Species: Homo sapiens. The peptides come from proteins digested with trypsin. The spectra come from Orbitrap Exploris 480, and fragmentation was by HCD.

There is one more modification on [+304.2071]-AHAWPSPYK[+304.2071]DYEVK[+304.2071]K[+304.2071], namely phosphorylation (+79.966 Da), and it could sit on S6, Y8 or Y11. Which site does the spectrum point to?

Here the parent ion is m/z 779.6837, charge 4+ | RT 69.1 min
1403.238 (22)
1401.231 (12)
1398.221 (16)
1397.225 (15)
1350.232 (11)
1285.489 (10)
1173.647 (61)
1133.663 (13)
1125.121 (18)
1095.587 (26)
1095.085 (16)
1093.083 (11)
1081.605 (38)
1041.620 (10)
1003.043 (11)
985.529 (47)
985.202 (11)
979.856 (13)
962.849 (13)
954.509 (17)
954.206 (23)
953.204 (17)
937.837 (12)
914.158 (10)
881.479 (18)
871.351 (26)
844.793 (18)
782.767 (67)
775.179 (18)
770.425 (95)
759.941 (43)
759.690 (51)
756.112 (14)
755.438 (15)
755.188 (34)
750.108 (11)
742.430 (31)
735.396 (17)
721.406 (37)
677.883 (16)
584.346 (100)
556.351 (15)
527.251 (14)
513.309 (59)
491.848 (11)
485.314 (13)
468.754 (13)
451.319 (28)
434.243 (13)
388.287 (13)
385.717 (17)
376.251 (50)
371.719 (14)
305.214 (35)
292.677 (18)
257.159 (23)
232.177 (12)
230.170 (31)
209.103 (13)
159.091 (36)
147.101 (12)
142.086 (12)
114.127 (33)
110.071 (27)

Ion evidence (y5++ at 677.883, y6++ at 735.396 and b10++ at 881.479) fits Y11, not Y8. Modification at Y11 explains y9+++ at 721.406, b10++ at 881.479 and y9++ at 1081.605; modification at S6 does not. The site is Y11: [+304.2071]-AHAWPSPYK[+304.2071]DY[+79.9663]EVK[+304.2071]K[+304.2071].

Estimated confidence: 99%
Ion assignments: 110.071 = Imm-H | 159.091 = Imm-W | 209.103 = int(HA) | 257.159 = b2++ | 292.677 = b3++ | 305.214 = cleaved tag | 376.251 = b1 | 385.717 = b4++ | 434.243 = b5++ | 451.319 = y1 | 468.754 = b6-H2O++ | 485.314 = a2 | 491.848 = y3++ | 513.309 = b2 | 556.351 = a3 | 584.346 = b3 | 677.883 = y5++ | 721.406 = y9+++ | 735.396 = y6++ | 742.430 = a4 | 755.188 = parent-H3PO4++++ | 755.438 = parent-H3PO4++++ isotope | 770.425 = b4 | 775.179 = parent-H2O++++ | 782.767 = y11+++ | 844.793 = y12+++ | 881.479 = b10++ | 914.158 = y14+++ | 954.509 = b6 | 1081.605 = y9++ | 1125.121 = y10++ | 1173.647 = y11++